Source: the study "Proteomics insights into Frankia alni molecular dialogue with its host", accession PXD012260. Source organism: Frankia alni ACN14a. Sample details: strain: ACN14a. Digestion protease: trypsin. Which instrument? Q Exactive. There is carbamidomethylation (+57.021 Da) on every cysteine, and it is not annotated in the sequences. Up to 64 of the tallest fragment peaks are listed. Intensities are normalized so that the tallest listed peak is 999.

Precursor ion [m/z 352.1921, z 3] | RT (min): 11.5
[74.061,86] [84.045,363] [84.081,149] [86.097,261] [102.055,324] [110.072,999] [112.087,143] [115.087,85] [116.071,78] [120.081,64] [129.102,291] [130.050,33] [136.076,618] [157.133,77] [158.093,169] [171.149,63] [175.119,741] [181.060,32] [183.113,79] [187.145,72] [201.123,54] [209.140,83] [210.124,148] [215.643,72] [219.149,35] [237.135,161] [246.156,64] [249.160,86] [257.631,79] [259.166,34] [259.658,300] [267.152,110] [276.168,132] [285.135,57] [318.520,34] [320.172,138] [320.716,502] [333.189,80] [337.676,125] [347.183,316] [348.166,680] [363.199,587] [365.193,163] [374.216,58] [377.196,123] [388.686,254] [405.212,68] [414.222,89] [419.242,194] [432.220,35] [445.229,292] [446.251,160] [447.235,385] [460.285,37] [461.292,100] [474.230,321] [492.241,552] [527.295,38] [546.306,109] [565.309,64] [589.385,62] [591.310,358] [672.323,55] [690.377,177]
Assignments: immonium T = 74.06 | immonium E-H2O = 84.05 | immonium E = 102.06 | immonium H = 110.07 | immonium R-NH3 = 112.09 | y1-NH3+ = 158.09 | y1+ = 175.12 | internal-VH-CO = 209.14 | b2-H2O+ = 210.12 | internal-VH = 237.14 | y2+ = 276.17 | b3-H2O+ = 347.18 | b3-NH3+ = 348.17 | y3+ = 363.20 | b3+ = 365.19 | y7-H2O++ = 405.21 | y7++ = 414.22 | b8-NH3++ = 432.22 | b4-H2O+ = 446.25 | b4-NH3+ = 447.24 | y4-H2O+ = 474.23 | y4+ = 492.24 | b5-NH3+ = 546.31 | y5+ = 591.31 | y6+ = 690.38
Peptide: QVHVVESTR [high, 99%]
Mods: none
Formula: C44H75N15O15
Organism: Frankia alni
Residues whose order the peaks leave open: Q1-V2